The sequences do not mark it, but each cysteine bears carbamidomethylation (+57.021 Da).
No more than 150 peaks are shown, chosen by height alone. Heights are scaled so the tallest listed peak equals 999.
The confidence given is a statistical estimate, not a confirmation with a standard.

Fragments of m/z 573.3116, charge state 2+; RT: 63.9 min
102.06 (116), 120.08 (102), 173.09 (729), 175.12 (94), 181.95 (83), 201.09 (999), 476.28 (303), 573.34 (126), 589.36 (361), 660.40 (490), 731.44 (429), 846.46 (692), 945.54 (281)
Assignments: 175.12 (y1) | 476.28 (y4) | 589.36 (y5) | 660.40 (y6) | 731.44 (y7) | 846.46 (y8) | 945.54 (y9) | 201.09 (b2) | 173.09 (a2) | 102.06 (imm. E)
Best match: AEVDAALSTLR (confidence 99%)
Elemental formula: C48H84N14O18
Calculated mass: 1144.6088 Da
Bond coverage: 7 of 10

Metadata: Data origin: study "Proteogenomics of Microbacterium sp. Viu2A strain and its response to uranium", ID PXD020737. The sample is from Microbacterium sp. For digestion, trypsin was used. The mass spectrometer used for acquisition was Q Exactive HF.